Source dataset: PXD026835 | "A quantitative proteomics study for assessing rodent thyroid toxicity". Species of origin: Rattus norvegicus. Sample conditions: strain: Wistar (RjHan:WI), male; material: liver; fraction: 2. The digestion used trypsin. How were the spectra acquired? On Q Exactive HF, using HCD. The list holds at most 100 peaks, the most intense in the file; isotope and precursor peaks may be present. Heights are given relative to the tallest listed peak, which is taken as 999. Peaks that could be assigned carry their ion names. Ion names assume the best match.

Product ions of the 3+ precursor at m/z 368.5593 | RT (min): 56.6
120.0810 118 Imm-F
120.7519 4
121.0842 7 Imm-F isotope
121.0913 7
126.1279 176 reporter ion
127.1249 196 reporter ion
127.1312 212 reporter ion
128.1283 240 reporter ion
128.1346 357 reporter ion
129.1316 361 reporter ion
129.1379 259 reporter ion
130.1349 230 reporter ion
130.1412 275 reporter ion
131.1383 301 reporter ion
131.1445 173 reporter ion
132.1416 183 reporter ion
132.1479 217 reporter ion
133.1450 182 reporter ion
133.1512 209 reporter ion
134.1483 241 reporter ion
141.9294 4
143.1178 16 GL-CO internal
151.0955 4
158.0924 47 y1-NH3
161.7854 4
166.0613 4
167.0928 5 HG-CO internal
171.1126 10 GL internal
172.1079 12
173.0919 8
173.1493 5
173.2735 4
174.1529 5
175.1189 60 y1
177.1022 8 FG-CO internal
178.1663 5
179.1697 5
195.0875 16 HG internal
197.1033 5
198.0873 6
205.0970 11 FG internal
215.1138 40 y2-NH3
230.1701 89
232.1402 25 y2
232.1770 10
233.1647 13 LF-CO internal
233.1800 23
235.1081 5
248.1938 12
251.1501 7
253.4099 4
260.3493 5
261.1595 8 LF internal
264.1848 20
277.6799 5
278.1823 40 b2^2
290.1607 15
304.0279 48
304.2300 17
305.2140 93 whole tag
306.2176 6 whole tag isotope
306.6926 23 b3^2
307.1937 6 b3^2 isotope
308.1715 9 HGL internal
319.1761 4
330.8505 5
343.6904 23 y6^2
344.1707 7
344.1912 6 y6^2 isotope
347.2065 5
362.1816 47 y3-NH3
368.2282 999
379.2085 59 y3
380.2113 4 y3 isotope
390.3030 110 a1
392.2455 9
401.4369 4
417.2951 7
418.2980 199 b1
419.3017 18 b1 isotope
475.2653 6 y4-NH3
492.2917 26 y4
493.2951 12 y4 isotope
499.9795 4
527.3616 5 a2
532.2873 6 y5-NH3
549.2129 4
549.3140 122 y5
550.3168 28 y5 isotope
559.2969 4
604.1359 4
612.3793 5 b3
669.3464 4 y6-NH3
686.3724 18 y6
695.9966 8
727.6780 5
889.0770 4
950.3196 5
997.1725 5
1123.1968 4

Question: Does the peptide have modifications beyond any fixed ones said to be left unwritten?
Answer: Yes. Present: a TMTpro tag on the N-terminus.

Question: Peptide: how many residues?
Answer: Length: 7 residues.

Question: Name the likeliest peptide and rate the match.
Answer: (tmtpro)-LHGLFGR, very high, 99%

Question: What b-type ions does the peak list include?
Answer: b1, b2 and b3.

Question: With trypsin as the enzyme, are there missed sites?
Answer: Zero missed sites.

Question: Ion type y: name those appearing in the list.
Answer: y1, y2, y3, y4, y5 and y6.